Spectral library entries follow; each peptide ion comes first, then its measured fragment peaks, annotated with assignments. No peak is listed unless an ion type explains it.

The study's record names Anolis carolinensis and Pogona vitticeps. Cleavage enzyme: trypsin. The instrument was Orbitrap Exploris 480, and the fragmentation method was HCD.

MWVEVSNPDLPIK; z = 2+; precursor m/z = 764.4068
- m/z 290.1329 (I 999) [a2]
- m/z 318.1286 (I 920) [b2]
- m/z 1111.6027 (I 551) [y10]
- m/z 1210.6688 (I 551) [y11]
- m/z 357.2508 (I 463) [y3]
- m/z 883.4880 (I 450) [y8]
- m/z 129.1028 (I 448) [y1-H2O]
- m/z 982.5709 (I 406) [y9]
- m/z 682.4166 (I 377) [y6]
- m/z 183.1499 (I 214) [LP-CO internal]
- m/z 470.3340 (I 202) [y4]
- m/z 796.4650 (I 185) [y7]
- m/z 229.1197 (I 183) [VE internal]
- m/z 417.1938 (I 165) [b3]
- m/z 546.2398 (I 152) [b4]
- m/z 159.0922 (I 145) [immonium W]
- m/z 1093.5905 (I 117) [y10-H2O]
- m/z 147.1134 (I 116) [y1]
- m/z 211.1452 (I 108) [LP internal]
- m/z 415.1973 (I 87) [WVE internal]
- m/z 201.1239 (I 84) [VE-CO internal]
- m/z 326.1735 (I 73) [PDL internal]
Confidence: high

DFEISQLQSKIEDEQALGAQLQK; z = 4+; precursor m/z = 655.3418
- m/z 644.3752 (I 999) [y6]
- m/z 235.1087 (I 877) [a2]
- m/z 392.1469 (I 448) [b3]
- m/z 263.1039 (I 422) [b2]
- m/z 757.4601 (I 360) [y7]
- m/z 828.4953 (I 226) [y8]
- m/z 129.1028 (I 168) [y1-H2O]
- m/z 587.3576 (I 157) [y5]
- m/z 120.0813 (I 138) [immonium F]
- m/z 216.0983 (I 135) [SQ internal]
- m/z 257.1233 (I 115) [GAQ internal]
- m/z 275.1729 (I 114) [y2]
- m/z 147.1131 (I 109) [y1]
- m/z 388.2564 (I 107) [y3]
- m/z 370.2103 (I 99) [QLQ internal]
- m/z 505.2284 (I 91) [b4]
- m/z 129.0660 (I 84) [GA internal]
- m/z 379.2316 (I 84) [y7 2+]
- m/z 258.1443 (I 77) [y2-NH3]
- m/z 702.3216 (I 75) [b6-H2O]
- m/z 329.1811 (I 73) [ISQ internal]
- m/z 242.1498 (I 72) [QL internal]
- m/z 943.4592 (I 69) [b8-H2O]
- m/z 701.3458 (I 66) [b12-NH3 2+]
- m/z 627.3440 (I 66) [y6-NH3]
- m/z 516.3130 (I 63) [y4]
- m/z 1158.5602 (I 60) [b10-H2O]
- m/z 833.4027 (I 57) [b7]
- m/z 950.0015 (I 51) [y17 2+]
- m/z 720.3295 (I 51) [b6]
- m/z 815.3949 (I 50) [b7-H2O]
- m/z 499.2845 (I 49) [y4-NH3]
- m/z 931.4514 (I 48) [b16 2+]
- m/z 200.1029 (I 48) [QA internal]
- m/z 939.5121 (I 46) [y9-NH3]
- m/z 216.1349 (I 46) [SK internal]
Confidence: very high

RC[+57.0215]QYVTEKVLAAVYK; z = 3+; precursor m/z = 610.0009
- m/z 129.1029 (I 999) [y1-H2O]
- m/z 136.0761 (I 858) [immonium Y]
- m/z 310.1765 (I 315) [y2]
- m/z 147.1138 (I 299) [y1]
- m/z 808.3805 (I 268) [b6]
- m/z 937.4248 (I 260) [b7]
- m/z 707.3382 (I 234) [b5]
- m/z 664.4109 (I 228) [y6]
- m/z 130.0872 (I 212) [y1-NH3]
- m/z 608.2665 (I 154) [b4]
- m/z 710.3779 (I 151) [b12 2+]
- m/z 763.4599 (I 150) [y7]
- m/z 582.7934 (I 127) [b9 2+]
- m/z 701.8624 (I 123) [b12-NH3 2+]
- m/z 551.3235 (I 116) [y5]
- m/z 604.3237 (I 112) [p-NH3 3+]
- m/z 201.1250 (I 111) [VT internal]
- m/z 1065.5164 (I 111) [b8]
- m/z 445.1971 (I 104) [b3]
Confidence: very high

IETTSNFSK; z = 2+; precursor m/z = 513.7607
- m/z 784.3838 (I 999) [y7]
- m/z 215.1398 (I 767) [a2]
- m/z 913.4269 (I 448) [y8]
- m/z 243.1348 (I 402) [b2]
- m/z 683.3362 (I 256) [y6]
- m/z 129.1027 (I 251) [y1-H2O]
- m/z 895.4153 (I 248) [y8-H2O]
- m/z 582.2897 (I 202) [y5]
- m/z 381.2151 (I 141) [y3]
- m/z 495.2586 (I 105) [y4]
- m/z 234.1460 (I 101) [y2]
- m/z 766.3784 (I 100) [y7-H2O]
- m/z 147.1133 (I 74) [y1]
- m/z 130.0878 (I 57) [y1-NH3]
- m/z 767.3566 (I 37) [y7-NH3]
- m/z 349.1526 (I 35) [SNF internal]
Confidence: very high

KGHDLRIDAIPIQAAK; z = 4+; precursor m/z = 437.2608
- m/z 503.7763 (I 999) [b9 2+]
- m/z 468.2568 (I 661) [b8 2+]
- m/z 560.3177 (I 510) [b10 2+]
- m/z 129.1027 (I 385) [y1-H2O]
- m/z 627.3855 (I 374) [y6]
- m/z 314.1947 (I 316) [y6 2+]
- m/z 400.2207 (I 220) [y4-NH3]
- m/z 417.2466 (I 208) [y4]
- m/z 183.1495 (I 184) [IP-CO internal]
- m/z 530.3331 (I 179) [y5]
- m/z 1006.5453 (I 178) [b9]
- m/z 289.1877 (I 165) [y3]
- m/z 218.1505 (I 127) [y2]
- m/z 147.1129 (I 119) [y1]
- m/z 459.7451 (I 107) [b8-NH3 2+]
- m/z 339.2047 (I 106) [PIQ internal]
- m/z 399.2349 (I 100) [y4-H2O]
- m/z 410.2390 (I 84) [PIQA internal]
- m/z 495.2689 (I 74) [b9-H2O 2+ M+1]
- m/z 494.7708 (I 65) [b9-H2O 2+]
- m/z 271.1403 (I 62) [QAA internal]
- m/z 211.1453 (I 60) [IP internal]
- m/z 130.0873 (I 54) [y1-NH3]
Confidence: very high